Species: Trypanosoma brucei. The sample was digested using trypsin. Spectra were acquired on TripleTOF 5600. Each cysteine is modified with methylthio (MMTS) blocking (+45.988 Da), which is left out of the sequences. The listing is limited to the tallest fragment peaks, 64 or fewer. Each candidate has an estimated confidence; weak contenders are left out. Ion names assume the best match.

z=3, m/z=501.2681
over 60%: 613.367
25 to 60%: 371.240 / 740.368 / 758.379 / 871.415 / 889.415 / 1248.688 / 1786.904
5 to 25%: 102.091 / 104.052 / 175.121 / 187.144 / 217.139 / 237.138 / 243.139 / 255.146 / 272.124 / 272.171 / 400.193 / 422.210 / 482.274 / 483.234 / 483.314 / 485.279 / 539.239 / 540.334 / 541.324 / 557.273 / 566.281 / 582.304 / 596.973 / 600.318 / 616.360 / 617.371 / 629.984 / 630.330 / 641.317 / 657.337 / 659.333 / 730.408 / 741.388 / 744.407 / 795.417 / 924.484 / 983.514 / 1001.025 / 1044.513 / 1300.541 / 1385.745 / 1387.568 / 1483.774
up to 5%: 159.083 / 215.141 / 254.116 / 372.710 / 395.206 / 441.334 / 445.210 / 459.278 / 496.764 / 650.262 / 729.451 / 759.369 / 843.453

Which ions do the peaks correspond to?
| m/z | ion |
|---|---|
| 175.121 | y1 +R |
| 272.171 | y2 +P |
| 371.240 | y3 +V |
| 613.367 | y5 +IE |
| 744.407 | y6 +M |
| 372.710 | y6^2 |
| 237.138 | b2 +VH |
| 400.193 | b3 +Y |
| 600.318 | b5 +TV |
| 657.337 | b6 +G |
| 758.379 | b7 +T |
| 889.415 | b8 +M |
| 445.210 | b8^2 |
| 566.281 | b10^2 +IE |
| 255.146 | y2-NH3 |
| 482.274 | y4-H2O |
| 983.514 | y9-H2O |
| 483.234 | b4-H2O |
| 582.304 | b5-H2O |
| 740.368 | b7-H2O |
| 871.415 | b8-H2O |
| 557.273 | b10-H2O^2 |
| 215.141 | internal IE-CO |
| 243.139 | internal IE |
| 104.052 | imm. M |

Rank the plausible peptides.
VHYTVGTMIEVPR
Estimated probability: 99%
Other possibilities: nothing close

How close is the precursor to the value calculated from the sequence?
Calc. m/z 501.2659, error +4.4 ppm.

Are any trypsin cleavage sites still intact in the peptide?
None were missed.

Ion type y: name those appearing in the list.
y1, y2, y3, y5 and y6.